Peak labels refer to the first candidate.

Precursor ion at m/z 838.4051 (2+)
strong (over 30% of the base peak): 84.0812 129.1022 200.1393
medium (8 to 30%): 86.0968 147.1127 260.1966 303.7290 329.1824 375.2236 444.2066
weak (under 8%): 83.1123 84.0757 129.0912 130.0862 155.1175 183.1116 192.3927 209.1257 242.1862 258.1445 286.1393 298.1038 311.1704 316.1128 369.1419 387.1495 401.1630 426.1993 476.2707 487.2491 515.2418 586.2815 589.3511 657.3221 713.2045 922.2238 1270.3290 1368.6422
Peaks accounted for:
147.1127  y1
260.1966  y2
375.2236  y3
476.2707  y4
589.3511  y5
200.1393  b2
329.1824  b3
444.2066  b4
515.2418  b5
586.2815  b6
657.3221  b7
129.1022  y1-H2O
130.0862  y1-NH3
242.1862  y2-H2O
183.1116  b2-NH3
311.1704  b3-H2O
426.1993  b4-H2O
487.2491  a5
258.1445  int. KE
298.1038  int. EDA-H2O
316.1128  int. EDA
387.1495  int. EDAA
84.0812  immonium K-NH3
86.0968  immonium L/I
Call: AKEDAAAEDADLTDLK (99%)
Modifications: none
Formula: C69H114N18O30
Precursor mass error: +0.5 ppm
Bond coverage: 11 of 15
Measured neutral mass: 1674.796 Da

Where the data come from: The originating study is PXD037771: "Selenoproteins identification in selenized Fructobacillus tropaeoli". The sample comes from Fructobacillus tropaeoli. Conditions of this sample: strain: CRL 2034; material: cell-free extract; medium: MRSf; time: 24 h growth; extract: size-exclusion chromatography selenium peak fraction, trypsin digest. Cleavage enzyme: trypsin. Mass spectrometer: Q Exactive HF. Fragmentation method: HCD.